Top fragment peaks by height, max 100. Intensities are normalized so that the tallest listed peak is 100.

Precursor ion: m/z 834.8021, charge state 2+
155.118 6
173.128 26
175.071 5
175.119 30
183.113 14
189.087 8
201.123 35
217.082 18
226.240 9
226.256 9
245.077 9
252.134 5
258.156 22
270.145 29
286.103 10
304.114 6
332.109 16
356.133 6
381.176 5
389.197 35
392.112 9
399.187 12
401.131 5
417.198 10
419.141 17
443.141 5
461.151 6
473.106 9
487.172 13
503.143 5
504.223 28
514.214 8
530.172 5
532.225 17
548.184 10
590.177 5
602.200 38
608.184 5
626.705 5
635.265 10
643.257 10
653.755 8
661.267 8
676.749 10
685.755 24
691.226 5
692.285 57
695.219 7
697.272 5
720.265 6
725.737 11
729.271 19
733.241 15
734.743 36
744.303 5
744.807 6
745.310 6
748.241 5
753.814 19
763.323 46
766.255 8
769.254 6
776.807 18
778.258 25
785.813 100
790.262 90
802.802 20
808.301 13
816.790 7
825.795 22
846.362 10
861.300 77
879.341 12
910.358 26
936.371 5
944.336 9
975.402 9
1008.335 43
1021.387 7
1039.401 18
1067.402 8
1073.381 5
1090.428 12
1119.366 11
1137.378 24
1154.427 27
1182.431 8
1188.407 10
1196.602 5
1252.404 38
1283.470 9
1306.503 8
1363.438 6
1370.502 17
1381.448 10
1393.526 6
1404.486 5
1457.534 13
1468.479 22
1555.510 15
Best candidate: ISSEDEM[+15.9949]AGMDMT[+79.9663]R
Reliability: confident, 99%
Molecular formula: C60H102N17O30PS3 | Calculated monoisotopic mass: 1667.5878 Da | Error: +1.1 ppm | Share of listed intensity explained: 85% | Bonds covered: 13 of 13 | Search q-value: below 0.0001 | Protein's organism: Arabidopsis thaliana | Precursor neutral mass: 1667.590 Da
Labelled peaks: 785.813 is precursor-H3PO4²⁺, 790.262 is y(6), 861.300 is y(7), 692.285 is y(6)-H3PO4, 763.323 is y(7)-H3PO4, 1008.335 is y(8), 602.200 is y(4), 1252.404 is y(10), 734.743 is y(12)²⁺, 201.123 is b(2), 389.197 is y(3)-H3PO4, 175.119 is y(1), 270.145 is b(3)-H2O, 504.223 is y(4)-H3PO4, 1154.427 is y(10)-H3PO4, 173.128 is a(2), 910.358 is y(8)-H3PO4, 778.258 is y(13)²⁺, 1137.378 is y(9), 685.755 is y(12)-H3PO4²⁺, 258.156 is y(2)-H3PO4, 825.795 is precursor-H2O²⁺, 1468.479 is y(12), 802.802 is precursor-CH4SO²⁺, 729.271 is y(13)-H3PO4²⁺, 1039.401 is y(9)-H3PO4, 217.082 is int(SE), 532.225 is b(5), 1370.502 is y(12)-H3PO4, 419.141 is int(SSED), 332.109 is int(SED), 1555.510 is y(13), 733.241 is y(5), 183.113 is b(2)-H2O, 808.301 is b(7), 1457.534 is y(13)-H3PO4, 487.172 is y(3), 879.341 is b(8), 399.187 is b(4)-H2O, 725.737 is y(12)-H2O²⁺, 1119.366 is y(9)-H2O, 417.198 is b(4), 286.103 is int(SSE-H2O), 643.257 is b(6)-H2O, 1381.448 is y(11), 1188.407 is y(10)-CH4SO, 635.265 is y(5)-H3PO4, 1283.470 is y(11)-H3PO4, 245.077 is int(ED), 392.112 is int(DEM[+15.9949]), 944.336 is y(8)-CH4SO, 661.267 is b(6), 189.087 is int(SE-CO), 514.214 is b(5)-H2O, 1067.402 is b(10), 1182.431 is b(11), 461.151 is int(SEDE), 356.133 is y(2), 304.114 is int(SSE), 769.254 is y(13)-H2O²⁺, 1363.438 is y(11)-H2O, 175.071 is int(SS), 744.303 is b(7)-CH4SO, 626.705 is y(10)²⁺, 691.226 is y(11)²⁺, 1404.486 is y(12)-CH4SO, 1073.381 is y(9)-CH4SO

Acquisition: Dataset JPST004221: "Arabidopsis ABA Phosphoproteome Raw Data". Species sampled: Arabidopsis thaliana. Sample conditions: strain: Col-0; genotype: wild type; material: root; treatment: abscisic acid (ABA); dose: 50 µM; time: 0 min; extract: phosphopeptide enrichment (HAMMOC). Digestion of the proteins employed trypsin. Acquired on Q Exactive with HCD.